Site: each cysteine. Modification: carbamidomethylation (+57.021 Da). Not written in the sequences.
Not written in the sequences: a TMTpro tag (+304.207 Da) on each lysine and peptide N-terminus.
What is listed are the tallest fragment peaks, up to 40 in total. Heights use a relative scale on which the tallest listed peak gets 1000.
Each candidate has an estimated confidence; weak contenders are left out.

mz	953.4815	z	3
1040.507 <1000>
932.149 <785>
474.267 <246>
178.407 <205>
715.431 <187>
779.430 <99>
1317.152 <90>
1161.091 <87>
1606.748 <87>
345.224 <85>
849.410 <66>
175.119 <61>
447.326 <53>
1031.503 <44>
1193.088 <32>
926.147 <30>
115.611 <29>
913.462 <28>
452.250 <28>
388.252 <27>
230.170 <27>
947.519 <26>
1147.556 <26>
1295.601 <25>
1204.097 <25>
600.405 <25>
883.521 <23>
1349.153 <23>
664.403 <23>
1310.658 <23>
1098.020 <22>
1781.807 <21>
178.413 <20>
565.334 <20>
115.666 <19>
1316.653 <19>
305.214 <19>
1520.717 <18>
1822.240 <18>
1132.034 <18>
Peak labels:
y1: 175.119
intact tag: 305.214
y3: 345.224
b1: 452.250
y4: 474.267
b2: 565.334
b3-CH4SO: 600.405
b3: 664.403
b4-CH4SO: 715.431
b4: 779.430
y7: 849.410
b6-CH4SO: 883.521
precursor-CH4SO+++: 932.149
b6: 947.519
y20-H2O++: 1031.503
y20++: 1040.507
y21++: 1098.020
y22++: 1147.556
b20++: 1193.088
y23++: 1204.097
y11-NH3: 1295.601
y14-NH3: 1520.717
y15-H2O: 1606.748
y17-NH3: 1781.807
Ranked matches: {"M[Oxidation]IVDPAISSSGPAGSYRPYDEGLR": "90%"}
Modified residues: oxidation on M1; Elemental formula: C118[13C]7H197N31[15N]2O41S; Calculated monoisotopic mass: 2857.4241 Da; Mass error: -0.5 ppm; Share of listed intensity explained: 81%; Backbone bonds with an ion: 9 of 23; Species: Homo sapiens; Measured neutral mass: 2857.423 Da

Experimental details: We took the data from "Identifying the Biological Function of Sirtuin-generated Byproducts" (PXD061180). This sample is of Homo sapiens origin. Sample details: strain: HCT116; material: cell lysate; extract: soluble fraction after 48-58 °C heat gradient; multiplexed treatments: water control, O-acetyl-ADP-ribose, ADP-ribose, nicotinamide, NAD, AMP (1 mM each). The proteins had been digested by trypsin. For these measurements the instrument was Orbitrap Fusion Lumos and fragmentation was done by HCD.